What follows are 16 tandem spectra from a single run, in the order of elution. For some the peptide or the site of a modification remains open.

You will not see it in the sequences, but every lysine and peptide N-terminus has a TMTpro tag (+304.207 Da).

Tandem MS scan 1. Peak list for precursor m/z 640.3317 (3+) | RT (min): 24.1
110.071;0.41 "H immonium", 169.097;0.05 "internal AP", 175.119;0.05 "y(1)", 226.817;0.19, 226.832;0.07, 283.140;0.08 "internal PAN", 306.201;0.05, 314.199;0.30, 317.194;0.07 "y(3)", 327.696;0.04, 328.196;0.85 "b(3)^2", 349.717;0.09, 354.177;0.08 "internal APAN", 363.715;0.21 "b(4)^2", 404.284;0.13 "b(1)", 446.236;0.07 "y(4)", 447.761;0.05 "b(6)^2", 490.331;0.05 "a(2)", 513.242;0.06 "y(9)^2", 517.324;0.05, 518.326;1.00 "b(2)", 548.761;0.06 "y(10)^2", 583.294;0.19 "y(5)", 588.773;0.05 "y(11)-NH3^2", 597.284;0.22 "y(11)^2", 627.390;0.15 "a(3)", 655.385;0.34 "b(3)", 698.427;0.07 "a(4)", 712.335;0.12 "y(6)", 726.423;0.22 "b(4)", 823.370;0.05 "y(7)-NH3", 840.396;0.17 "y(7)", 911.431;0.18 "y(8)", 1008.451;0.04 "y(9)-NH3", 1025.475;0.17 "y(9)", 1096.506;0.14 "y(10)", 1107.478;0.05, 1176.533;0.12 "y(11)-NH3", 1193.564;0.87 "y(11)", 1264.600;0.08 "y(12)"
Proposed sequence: VNHAPANAQEHEAAR
Confidence: 99%
Could also be: nothing close
Modifications: only the fixed ones; Molecular formula: C74[13C]7H128N26[15N]2O26; Cleavages seen: 13 of 14; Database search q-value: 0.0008; Measured neutral mass: 1917.973 Da

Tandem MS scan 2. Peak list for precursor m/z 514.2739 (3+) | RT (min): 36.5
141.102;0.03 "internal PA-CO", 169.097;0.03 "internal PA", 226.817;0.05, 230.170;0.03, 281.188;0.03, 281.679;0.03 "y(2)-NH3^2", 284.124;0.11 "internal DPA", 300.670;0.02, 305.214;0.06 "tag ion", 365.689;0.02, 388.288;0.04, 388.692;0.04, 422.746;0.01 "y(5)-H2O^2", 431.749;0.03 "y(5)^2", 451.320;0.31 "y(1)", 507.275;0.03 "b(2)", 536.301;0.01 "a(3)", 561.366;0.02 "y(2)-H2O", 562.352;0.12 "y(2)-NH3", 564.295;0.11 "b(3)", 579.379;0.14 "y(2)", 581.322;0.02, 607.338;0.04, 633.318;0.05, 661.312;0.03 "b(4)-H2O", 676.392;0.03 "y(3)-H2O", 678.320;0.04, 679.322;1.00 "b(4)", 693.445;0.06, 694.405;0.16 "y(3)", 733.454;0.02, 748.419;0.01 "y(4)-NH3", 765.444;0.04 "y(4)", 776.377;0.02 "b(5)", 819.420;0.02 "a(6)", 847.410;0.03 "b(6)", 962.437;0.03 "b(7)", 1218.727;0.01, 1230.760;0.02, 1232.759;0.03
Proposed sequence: SS[+27.9949]GDPADQK
Confidence: 45%
Could also be: S[+27.9949]SGDPADQK (45%)
Measured neutral mass: 1539.800 Da

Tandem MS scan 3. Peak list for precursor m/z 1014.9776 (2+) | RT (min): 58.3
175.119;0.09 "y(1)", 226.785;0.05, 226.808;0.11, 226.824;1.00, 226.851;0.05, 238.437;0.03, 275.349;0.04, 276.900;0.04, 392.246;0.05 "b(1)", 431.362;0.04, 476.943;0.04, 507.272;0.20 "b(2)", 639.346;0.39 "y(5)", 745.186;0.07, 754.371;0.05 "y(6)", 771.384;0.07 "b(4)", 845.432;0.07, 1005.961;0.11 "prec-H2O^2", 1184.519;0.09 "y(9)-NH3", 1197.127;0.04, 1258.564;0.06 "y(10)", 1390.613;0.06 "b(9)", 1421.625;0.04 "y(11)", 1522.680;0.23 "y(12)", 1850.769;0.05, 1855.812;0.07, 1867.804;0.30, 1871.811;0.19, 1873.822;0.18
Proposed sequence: SDTYGW[+3.9949]QEDSTYIR
Confidence: 85%
Could also be: something unlisted (15%)
Modifications: oxidation to kynurenine on W6; Molecular formula: C82[13C]7H130N20[15N]2O32; Cleavages seen: 7 of 13; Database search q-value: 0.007; Measured neutral mass: 2027.941 Da

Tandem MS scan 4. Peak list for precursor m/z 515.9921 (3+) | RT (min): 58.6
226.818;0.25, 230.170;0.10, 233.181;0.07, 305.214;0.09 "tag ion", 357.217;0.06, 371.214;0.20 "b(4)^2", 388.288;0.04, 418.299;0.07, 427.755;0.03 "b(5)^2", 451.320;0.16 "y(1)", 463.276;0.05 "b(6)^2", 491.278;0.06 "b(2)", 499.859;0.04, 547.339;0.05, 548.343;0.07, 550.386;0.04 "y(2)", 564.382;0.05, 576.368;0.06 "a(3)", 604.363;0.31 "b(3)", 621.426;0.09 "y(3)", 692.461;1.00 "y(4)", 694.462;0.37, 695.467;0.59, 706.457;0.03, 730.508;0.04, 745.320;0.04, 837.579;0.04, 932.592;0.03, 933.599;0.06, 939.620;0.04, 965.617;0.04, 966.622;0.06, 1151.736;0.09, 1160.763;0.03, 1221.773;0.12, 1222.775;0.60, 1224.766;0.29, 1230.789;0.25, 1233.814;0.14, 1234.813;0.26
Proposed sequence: GT[+27.9949]LHIAAVK
Confidence: 90%
Could also be: nothing close
Modifications: formylation on T2; Molecular formula: C58[13C]14H122N14[15N]4O18; Cleavages seen: 7 of 8; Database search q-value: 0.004; Measured neutral mass: 1544.954 Da

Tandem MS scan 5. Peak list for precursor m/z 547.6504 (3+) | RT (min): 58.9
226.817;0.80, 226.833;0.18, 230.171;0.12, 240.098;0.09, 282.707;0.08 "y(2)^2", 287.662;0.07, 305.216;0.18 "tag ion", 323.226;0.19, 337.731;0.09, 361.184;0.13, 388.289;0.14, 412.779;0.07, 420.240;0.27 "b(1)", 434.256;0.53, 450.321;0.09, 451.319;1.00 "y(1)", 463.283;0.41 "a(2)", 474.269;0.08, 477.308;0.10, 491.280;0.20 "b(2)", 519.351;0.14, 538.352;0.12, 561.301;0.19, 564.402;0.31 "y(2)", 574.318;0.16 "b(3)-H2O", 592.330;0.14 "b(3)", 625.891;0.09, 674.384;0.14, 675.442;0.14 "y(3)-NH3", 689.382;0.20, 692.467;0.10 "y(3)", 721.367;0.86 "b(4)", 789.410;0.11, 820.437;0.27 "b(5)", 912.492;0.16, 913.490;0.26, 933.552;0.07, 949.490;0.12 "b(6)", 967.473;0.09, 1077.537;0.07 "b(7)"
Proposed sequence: N[+0.9840]ATEVEQLK
Confidence: 99%
Could also be: nothing close
Modifications: deamidation on N1; Molecular formula: C59[13C]14H123N13[15N]4O24; Cleavages seen: 8 of 8; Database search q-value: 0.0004; Measured neutral mass: 1639.929 Da

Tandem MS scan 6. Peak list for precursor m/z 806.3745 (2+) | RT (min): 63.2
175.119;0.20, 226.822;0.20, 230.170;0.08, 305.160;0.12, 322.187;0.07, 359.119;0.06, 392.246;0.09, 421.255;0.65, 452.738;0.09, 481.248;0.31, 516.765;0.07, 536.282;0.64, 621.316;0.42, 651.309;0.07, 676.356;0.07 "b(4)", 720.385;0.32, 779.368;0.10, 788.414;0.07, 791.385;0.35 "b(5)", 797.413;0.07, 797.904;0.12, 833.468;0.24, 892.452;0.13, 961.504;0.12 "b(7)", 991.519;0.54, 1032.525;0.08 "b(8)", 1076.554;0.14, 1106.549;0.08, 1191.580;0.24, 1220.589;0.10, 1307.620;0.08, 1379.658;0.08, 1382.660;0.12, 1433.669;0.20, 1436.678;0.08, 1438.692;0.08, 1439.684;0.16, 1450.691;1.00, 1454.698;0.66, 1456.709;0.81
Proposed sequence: NDAADLGAAGGMGGM
Confidence: 80%
Could also be: something unlisted (20%)
Measured neutral mass: 1610.734 Da

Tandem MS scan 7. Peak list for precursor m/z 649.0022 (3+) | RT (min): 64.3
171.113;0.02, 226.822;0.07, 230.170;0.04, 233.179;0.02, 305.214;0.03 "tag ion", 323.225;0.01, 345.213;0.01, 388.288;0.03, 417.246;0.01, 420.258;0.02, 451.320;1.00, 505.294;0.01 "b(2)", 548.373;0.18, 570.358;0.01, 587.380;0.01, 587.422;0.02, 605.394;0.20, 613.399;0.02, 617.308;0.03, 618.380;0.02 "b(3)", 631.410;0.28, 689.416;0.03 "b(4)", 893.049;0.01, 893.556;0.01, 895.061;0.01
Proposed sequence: AELALTSEGDVESYR via the M+1 peak
Confidence: 60%
Could also be: something unlisted (40%)
Measured neutral mass: 1943.985 Da (M+1 peak)

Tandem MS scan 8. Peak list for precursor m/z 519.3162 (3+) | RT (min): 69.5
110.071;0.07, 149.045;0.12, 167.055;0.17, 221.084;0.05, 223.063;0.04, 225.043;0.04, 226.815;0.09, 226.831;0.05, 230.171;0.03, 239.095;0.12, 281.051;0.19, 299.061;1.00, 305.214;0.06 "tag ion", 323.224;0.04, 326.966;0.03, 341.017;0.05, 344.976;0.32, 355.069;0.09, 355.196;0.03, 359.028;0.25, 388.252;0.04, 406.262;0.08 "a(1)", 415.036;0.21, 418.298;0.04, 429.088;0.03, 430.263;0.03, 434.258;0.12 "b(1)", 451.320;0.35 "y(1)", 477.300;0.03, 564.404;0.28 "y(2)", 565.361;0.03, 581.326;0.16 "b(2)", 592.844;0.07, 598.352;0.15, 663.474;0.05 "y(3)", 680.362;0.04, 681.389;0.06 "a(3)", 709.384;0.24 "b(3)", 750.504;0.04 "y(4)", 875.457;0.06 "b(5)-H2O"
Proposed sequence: T[+27.9949]FQPSVLK
Confidence: 75%
Could also be: something unlisted (25%)
Measured neutral mass: 1554.927 Da

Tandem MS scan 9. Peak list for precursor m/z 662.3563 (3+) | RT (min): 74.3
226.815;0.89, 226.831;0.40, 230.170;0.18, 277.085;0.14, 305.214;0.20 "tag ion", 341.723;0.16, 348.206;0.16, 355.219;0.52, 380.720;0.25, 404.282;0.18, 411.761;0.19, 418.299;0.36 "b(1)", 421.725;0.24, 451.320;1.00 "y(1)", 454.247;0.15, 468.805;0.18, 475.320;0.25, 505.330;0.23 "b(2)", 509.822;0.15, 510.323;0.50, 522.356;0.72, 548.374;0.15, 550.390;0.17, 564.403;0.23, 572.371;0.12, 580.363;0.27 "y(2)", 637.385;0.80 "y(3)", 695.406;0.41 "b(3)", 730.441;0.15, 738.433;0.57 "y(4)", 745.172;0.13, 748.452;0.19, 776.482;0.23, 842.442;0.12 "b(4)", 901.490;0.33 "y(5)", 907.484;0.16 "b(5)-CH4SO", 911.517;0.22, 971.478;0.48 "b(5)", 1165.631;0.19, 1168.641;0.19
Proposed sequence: ISW[+3.9949]M[+15.9949]EIYTGEK
Confidence: 90%
Could also be: nothing close
Modifications: oxidation to kynurenine on W3 and oxidation on M4; Molecular formula: C77[13C]14H143N15[15N]4O27S; Cleavages seen: 10 of 10; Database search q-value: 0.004; Measured neutral mass: 1984.047 Da

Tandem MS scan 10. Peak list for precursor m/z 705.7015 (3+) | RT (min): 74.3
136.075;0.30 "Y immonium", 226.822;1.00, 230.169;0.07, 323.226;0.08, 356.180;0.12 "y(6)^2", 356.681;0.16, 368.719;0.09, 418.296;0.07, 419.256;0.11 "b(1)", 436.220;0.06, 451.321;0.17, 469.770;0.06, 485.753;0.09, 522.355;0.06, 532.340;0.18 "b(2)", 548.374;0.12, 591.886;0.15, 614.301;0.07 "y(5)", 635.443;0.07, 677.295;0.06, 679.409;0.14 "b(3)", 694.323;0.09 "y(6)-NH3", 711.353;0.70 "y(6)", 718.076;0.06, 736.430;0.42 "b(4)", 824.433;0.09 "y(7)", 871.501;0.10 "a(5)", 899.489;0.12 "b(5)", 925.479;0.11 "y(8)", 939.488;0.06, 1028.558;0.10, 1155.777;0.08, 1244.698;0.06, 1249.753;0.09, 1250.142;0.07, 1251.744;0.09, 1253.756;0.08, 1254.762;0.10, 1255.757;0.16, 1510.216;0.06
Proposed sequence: NIFGYQYTIPTH[+15.9949]QGR
Confidence: 70%
Could also be: something unlisted (30%)
Measured neutral mass: 2114.083 Da

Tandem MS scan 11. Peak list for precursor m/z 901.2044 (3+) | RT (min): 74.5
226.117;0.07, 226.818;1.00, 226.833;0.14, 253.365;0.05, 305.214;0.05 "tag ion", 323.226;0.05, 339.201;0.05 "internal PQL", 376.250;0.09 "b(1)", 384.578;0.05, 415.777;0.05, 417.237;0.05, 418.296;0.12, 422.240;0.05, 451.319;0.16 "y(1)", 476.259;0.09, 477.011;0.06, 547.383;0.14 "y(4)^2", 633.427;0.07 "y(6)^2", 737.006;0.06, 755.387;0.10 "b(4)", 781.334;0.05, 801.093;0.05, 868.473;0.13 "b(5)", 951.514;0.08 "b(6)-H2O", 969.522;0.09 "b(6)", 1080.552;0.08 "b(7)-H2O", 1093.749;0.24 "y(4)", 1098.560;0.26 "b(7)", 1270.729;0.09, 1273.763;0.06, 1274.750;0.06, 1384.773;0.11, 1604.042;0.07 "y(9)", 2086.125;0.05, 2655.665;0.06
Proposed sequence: AS[+27.9949]YTLTEPQLTAPLKK
Confidence: 55%
Could also be: ASYT[+27.9949]LTEPQLTAPLKK (35%)
Measured neutral mass: 2700.591 Da

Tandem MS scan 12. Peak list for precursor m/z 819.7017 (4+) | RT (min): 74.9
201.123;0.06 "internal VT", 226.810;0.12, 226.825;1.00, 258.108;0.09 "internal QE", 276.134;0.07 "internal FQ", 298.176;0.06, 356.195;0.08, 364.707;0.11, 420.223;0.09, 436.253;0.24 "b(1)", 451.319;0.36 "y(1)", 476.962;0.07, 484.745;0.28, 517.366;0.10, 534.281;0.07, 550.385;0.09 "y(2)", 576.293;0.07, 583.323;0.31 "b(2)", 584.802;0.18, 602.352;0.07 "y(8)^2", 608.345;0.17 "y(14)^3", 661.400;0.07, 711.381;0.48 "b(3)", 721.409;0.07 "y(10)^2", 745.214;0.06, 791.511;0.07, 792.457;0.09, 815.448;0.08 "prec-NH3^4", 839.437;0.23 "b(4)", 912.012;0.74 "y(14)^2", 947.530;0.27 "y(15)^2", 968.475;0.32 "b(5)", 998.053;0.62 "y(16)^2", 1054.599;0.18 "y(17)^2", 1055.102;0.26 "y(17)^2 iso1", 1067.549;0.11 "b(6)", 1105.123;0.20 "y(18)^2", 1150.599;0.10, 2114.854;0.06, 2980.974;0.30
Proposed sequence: MFQQEVTITAPNGLHTRPAAQ[-17.0265]FVK
Confidence: 50%
Could also be: MFQQEVTITAPN[-17.0265]GLHTRPAAQFVK (15%); something unlisted (35%)
Measured neutral mass: 3274.778 Da

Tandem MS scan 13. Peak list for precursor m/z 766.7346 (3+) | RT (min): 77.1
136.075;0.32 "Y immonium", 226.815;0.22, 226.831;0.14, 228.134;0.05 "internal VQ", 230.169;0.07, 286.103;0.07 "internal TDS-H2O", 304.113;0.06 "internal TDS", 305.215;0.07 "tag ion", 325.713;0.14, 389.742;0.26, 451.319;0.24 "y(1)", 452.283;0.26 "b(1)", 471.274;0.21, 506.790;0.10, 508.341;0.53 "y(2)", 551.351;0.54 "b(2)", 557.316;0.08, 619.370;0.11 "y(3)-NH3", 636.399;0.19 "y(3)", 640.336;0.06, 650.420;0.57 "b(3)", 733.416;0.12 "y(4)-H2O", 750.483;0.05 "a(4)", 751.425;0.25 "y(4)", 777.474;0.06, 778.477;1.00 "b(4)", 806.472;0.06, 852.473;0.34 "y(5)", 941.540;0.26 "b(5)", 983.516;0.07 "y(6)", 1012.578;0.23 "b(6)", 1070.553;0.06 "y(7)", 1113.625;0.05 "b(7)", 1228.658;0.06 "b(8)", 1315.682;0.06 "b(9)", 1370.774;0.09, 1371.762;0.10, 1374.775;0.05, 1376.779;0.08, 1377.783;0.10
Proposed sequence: FVVQYATDSMTS[+27.9949]QGK
Confidence: 90%
Could also be: nothing close
Modifications: formylation on S12; Molecular formula: C89[13C]14H162N20[15N]4O32S; Cleavages seen: 14 of 14; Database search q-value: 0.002; Measured neutral mass: 2297.182 Da

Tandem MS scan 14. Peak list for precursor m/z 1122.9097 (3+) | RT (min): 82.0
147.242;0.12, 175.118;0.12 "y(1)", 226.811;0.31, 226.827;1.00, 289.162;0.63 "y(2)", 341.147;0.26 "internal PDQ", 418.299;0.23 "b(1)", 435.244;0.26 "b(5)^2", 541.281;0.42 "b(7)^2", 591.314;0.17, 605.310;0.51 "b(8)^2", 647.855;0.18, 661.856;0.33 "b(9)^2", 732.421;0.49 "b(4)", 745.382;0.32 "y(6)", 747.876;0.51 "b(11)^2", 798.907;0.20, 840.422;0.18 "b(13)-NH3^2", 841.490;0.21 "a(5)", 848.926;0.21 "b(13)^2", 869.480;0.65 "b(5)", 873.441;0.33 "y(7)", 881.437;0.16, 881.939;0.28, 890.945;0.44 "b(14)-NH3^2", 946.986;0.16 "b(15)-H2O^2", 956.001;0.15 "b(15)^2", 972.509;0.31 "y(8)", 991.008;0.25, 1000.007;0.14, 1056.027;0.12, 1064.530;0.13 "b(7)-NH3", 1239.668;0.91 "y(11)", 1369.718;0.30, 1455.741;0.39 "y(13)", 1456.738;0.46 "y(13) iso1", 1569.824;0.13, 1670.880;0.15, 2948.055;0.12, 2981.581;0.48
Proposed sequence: IAENHPDQLGDTTTLSEPAVVQELVDNR via the M+1 peak
Confidence: 99%
Could also be: nothing close
Modifications: only the fixed ones; Molecular formula: C137[13C]7H234N38[15N]2O52; Cleavages seen: 15 of 27; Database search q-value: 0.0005; Measured neutral mass: 3365.707 Da (M+1 peak)

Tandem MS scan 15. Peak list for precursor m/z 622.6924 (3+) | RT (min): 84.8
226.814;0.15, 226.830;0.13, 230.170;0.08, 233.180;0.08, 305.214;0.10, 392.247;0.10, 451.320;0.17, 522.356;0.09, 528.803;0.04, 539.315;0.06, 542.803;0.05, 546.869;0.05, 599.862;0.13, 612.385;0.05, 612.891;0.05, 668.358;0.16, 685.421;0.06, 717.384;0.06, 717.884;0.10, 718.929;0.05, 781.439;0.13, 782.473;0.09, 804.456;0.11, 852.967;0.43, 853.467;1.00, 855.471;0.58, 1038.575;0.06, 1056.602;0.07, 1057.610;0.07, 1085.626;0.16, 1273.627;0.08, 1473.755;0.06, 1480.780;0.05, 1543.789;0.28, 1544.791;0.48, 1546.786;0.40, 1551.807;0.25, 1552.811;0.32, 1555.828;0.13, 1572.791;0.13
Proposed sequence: unidentified
Measured neutral mass: 1865.055 Da

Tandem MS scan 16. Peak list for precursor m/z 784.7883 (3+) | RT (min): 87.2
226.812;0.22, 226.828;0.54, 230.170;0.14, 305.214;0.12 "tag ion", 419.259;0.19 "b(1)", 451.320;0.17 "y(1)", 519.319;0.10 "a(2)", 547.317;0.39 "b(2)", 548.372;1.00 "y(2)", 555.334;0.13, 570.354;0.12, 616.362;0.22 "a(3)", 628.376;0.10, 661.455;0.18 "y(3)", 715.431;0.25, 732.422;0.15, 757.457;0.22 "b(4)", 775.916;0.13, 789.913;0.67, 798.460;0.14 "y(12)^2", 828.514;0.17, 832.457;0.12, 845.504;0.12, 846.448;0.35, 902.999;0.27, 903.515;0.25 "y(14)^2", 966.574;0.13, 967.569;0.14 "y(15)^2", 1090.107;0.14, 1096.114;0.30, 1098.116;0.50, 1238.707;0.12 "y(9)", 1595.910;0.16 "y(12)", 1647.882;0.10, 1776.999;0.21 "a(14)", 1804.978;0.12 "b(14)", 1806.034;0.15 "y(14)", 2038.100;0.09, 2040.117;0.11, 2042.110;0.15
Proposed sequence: NQPLPFLEGAGQIIPK, carrying a sodium ion in place of a proton (+21.982 Da) at an undetermined site
Confidence: 40%
Could also be: something unlisted (60%)
Measured neutral mass: 2351.343 Da

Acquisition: Enzymatic digestion was performed using trypsin. Instrument for these spectra: Orbitrap Fusion Lumos.